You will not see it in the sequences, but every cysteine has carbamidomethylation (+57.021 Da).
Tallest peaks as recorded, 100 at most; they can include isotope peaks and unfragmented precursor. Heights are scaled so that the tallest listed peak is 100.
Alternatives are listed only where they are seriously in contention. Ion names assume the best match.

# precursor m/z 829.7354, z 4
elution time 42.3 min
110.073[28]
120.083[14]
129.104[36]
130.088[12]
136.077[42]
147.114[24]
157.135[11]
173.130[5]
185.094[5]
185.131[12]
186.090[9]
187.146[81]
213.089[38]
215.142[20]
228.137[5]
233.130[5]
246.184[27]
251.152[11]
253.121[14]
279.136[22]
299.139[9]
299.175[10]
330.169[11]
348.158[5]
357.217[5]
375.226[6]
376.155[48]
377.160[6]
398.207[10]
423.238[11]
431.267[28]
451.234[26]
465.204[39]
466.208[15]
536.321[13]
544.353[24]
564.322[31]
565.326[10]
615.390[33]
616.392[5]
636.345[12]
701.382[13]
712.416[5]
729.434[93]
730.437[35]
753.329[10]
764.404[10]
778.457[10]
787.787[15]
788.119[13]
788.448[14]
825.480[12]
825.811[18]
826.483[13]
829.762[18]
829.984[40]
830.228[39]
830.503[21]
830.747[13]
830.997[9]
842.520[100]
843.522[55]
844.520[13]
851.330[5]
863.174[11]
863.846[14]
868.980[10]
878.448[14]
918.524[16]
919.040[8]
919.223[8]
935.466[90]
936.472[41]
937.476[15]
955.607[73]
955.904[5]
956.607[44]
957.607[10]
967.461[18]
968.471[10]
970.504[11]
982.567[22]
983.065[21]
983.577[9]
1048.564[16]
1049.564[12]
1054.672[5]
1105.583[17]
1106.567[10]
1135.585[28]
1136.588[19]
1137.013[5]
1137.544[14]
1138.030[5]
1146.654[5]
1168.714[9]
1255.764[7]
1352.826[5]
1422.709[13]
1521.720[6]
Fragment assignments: [(147.114, "y1 +K"), (246.184, "y2 +V"), (431.267, "y4 +GQ"), (544.353, "y5 +L"), (615.390, "y6 +A"), (729.434, "y7 +N"), (842.520, "y8 +I"), (955.607, "y9 +L"), (1054.672, "y10 +V"), (1168.714, "y11 +N"), (955.904, "y26^3"), (185.131, "b2 +AL"), (451.234, "b4 +EH"), (564.322, "b5 +L"), (701.382, "b6 +H"), (918.524, "b16^2"), (982.567, "b17^2 +K"), (787.787, "b21^3"), (825.480, "b22^3 +L"), (863.174, "b23^3 +I"), (129.104, "y1-18"), (130.088, "y1-17"), (357.217, "y3-17"), (1255.764, "y23-18^2"), (157.135, "a2"), (423.238, "a4"), (536.321, "a5"), (185.094, "PS internal"), (186.090, "NA internal"), (228.137, "IN internal"), (251.152, "HL internal"), (299.139, "PSN internal"), (299.175, "INA internal"), (398.207, "PSNV internal"), (110.073, "imm H"), (565.326, "b5+i"), (616.392, "y6+i"), (730.437, "y7+i"), (788.119, "b21^3+i"), (788.448, "b21^3+2i"), (825.811, "b22^3+i"), (843.522, "y8+i"), (844.520, "y8+2i"), (956.607, "y9+i"), (957.607, "y9+2i"), (983.065, "b17^2+i")]
Call: ALEHLHSKLSVIHRDVKPSNVLINALGQVK, 0.99
Calculated monoisotopic mass: 3314.8939 Da | Cleavages seen: 16 of 29 | Species: Homo sapiens | Neutral mass: 3314.912 Da | Residues the ladder does not order: A1-L2, E3-H4, S7-V16, P18-S19, G27-Q28

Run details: The sample analysed here came from Homo sapiens. Protease: trypsin. MS/MS fragmentation: HCD.